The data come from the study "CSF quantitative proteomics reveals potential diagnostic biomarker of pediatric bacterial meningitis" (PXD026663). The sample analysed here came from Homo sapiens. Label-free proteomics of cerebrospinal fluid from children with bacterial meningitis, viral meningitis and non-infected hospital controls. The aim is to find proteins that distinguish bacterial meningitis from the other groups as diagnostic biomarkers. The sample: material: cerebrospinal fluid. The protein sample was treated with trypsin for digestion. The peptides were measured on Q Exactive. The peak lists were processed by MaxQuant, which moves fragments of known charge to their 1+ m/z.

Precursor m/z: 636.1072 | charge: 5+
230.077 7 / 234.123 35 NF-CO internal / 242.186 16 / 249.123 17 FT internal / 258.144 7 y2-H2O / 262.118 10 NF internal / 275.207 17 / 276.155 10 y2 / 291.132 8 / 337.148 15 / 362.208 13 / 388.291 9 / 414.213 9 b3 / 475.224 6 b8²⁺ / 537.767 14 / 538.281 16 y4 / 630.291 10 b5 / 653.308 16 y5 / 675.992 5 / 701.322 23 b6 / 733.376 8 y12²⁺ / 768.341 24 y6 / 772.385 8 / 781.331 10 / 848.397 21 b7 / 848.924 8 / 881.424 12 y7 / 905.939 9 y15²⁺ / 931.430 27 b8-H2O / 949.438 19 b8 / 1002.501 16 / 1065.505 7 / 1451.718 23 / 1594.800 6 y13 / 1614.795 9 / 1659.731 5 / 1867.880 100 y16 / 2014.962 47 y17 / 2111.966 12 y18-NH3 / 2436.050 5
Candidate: LYHSEAFTVNFGDTEEAKKQIN(+0.98)DYVEK
Probability: 0.99
Formula: C142H210N34O49
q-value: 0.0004
Source protein: Alpha-1-antitrypsin (SERPINA1, P01009)
Species: Homo sapiens
Observed mass: 3175.500 Da
Residues the ladder does not order: L1-H3, S4-E5, V9-N10, D13-T14, E16-Q20, Y24-V25, E26-K27